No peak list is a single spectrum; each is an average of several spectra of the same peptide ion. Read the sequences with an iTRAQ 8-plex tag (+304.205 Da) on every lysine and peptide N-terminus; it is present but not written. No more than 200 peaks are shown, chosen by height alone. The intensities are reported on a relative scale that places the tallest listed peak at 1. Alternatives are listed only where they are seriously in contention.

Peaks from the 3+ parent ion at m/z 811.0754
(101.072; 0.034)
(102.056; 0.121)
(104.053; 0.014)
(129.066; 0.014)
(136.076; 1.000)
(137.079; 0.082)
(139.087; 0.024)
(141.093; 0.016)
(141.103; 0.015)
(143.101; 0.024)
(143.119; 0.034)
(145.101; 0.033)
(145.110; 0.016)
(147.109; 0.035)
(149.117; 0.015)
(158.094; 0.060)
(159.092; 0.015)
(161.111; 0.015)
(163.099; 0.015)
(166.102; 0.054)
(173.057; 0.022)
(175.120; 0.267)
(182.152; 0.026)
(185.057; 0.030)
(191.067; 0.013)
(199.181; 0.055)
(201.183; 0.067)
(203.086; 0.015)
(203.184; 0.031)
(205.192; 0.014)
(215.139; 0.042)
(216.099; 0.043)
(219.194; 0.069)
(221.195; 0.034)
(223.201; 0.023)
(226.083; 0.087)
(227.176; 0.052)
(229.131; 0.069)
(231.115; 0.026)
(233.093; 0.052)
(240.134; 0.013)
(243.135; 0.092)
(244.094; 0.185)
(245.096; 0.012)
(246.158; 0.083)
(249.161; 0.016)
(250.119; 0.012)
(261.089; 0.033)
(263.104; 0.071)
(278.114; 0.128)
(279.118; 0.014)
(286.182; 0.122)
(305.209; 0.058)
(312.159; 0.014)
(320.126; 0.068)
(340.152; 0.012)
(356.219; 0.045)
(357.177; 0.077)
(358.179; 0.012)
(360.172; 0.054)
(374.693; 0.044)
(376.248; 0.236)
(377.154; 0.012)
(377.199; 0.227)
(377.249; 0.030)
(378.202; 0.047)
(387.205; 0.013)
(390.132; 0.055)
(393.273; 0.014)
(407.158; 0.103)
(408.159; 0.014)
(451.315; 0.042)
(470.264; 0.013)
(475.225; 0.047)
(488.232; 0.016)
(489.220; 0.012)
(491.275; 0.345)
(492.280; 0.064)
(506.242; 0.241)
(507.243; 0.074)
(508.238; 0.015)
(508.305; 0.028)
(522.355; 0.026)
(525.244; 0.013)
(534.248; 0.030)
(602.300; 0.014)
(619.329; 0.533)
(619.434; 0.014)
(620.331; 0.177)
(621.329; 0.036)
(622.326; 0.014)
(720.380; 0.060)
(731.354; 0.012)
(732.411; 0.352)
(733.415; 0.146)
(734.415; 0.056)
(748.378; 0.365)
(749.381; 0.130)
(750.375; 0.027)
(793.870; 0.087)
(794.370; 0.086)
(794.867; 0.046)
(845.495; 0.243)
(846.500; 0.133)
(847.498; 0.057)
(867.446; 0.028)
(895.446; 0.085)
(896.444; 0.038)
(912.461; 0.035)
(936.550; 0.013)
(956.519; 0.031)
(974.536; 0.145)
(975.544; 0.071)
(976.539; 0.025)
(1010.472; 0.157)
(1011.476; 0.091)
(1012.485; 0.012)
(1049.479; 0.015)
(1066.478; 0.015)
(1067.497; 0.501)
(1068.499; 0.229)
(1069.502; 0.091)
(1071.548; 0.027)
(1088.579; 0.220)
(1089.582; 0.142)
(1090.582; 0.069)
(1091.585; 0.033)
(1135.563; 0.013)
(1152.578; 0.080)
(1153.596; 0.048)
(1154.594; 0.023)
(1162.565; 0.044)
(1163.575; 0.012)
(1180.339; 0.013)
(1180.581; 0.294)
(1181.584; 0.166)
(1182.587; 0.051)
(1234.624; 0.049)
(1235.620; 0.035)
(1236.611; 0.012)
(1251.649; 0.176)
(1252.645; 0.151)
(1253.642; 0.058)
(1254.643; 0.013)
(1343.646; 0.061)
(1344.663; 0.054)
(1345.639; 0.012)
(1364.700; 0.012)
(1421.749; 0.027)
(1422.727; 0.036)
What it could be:
1) ADQEFDGLYNELLLEMAR, near certain, 99%
Modifications: only the fixed ones; Chemical formula: C100[13C]7H167N26[15N]O35S; Calculated mass: 2430.2044 Da; Intensity explained: 86%; Bonds covered: 16 of 17; Protein's organism: Escherichia coli; Residues whose order the peaks leave open: none
Ions assigned:
mz,ion
136.076,imm(Y)
619.329,b3
1067.497,b7
748.378,b4
732.411,y6
491.275,b2
1180.581,b8
175.120,y1
845.495,y7
506.242,y4
376.248,b1
1068.499,b7 M+1
377.199,y3
1088.579,y9
244.094,internal DQ
620.331,b3 M+1
1251.649,y10
1181.584,b8 M+1
1010.472,b6
1252.645,y10 M+1
733.415,y6 M+1
974.536,y8
1089.582,y9 M+1
846.500,y7 M+1
749.381,b4 M+1
278.114,internal YN
102.056,imm(E)
407.158,internal YNE
243.135,internal EL
1011.476,b6 M+1
1069.502,b7 M+2
895.446,b5
246.158,y2
137.079,imm(Y) M+1
1152.578,a8
357.177,internal NEL
507.243,y4 M+1
263.104,internal FD
975.544,y8 M+1
1090.582,y9 M+2
229.131,y2-NH3
320.126,internal FDG
492.280,b2 M+1
1343.646,b9
720.380,a4
158.094,y1-NH3
305.209,intact tag
1253.642,y10 M+2
847.498,y7 M+2
734.415,y6 M+2
199.181,internal LL-CO
360.172,y3-NH3
1344.663,b9 M+1
227.176,internal LL
233.093,internal EM-CO
1182.587,b8 M+2
1234.624,y10-NH3
1153.596,a8 M+1
378.202,y3 M+1
356.219,internal ELL
1162.565,b8-H2O
216.099,internal DQ-CO
215.139,internal EL-CO
896.444,b5 M+1
621.329,b3 M+2
1235.620,y10-NH3 M+1
101.072,imm(Q)
261.089,internal EM
1091.585,y9 M+3
956.519,y8-H2O
377.249,b1 M+1
867.446,a5
1421.749,y12
1071.548,y9-NH3
750.375,b4 M+2
976.539,y8 M+2
1154.594,a8 M+2
173.057,internal DG
488.232,y4-H2O
508.238,y4 M+2
203.086,internal MA
1049.479,b7-H2O
622.326,b3 M+3
602.300,b3-NH3
408.159,internal YNE M+1
104.053,imm(M)
279.118,internal YN M+1
470.264,internal NELL
1254.643,y10 M+3
1012.485,b6 M+2
489.220,y4-NH3
245.096,internal DQ M+1
731.354,b4-NH3
1236.611,y10-NH3 M+2
250.119,internal YN-CO
1163.575,b8-H2O M+1
358.179,internal NEL M+1

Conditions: Species: Escherichia coli. Fragmentation was done with HCD.